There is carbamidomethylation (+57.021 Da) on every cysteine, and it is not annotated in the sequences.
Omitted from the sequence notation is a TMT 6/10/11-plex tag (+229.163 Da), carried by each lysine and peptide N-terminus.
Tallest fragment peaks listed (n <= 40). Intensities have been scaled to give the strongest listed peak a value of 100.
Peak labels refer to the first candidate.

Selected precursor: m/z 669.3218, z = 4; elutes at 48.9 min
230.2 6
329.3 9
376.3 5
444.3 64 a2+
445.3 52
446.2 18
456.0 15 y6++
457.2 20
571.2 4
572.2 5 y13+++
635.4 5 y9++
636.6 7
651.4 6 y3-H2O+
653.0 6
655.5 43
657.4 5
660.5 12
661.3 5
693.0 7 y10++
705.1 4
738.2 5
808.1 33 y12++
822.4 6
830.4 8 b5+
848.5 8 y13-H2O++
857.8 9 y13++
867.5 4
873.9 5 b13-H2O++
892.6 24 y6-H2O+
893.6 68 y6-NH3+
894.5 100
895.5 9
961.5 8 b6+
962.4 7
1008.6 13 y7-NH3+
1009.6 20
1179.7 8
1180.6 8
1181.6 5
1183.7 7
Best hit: ELDQDMVTEDEDDPGSHKR
How sure: probable
Could also be: none in contention
Modified residues: only the fixed ones
Formula: C104[13C]8H178N28[15N]2O43S
Calculated monoisotopic mass: 2673.2594 Da
Precursor mass error: -0.5 ppm
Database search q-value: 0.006
Observed mass: 2673.258 Da
Order taken from the database: E1-D5, T8-E9, E11-D13, P14-R19

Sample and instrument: organism=Homo sapiens. Sample conditions: fraction: 2. The digesting enzyme was trypsin. The mass spectrometer used was Orbitrap Fusion Lumos, with CID as the fragmentation method. The fragment scans are low resolution (about ±0.5 m/z).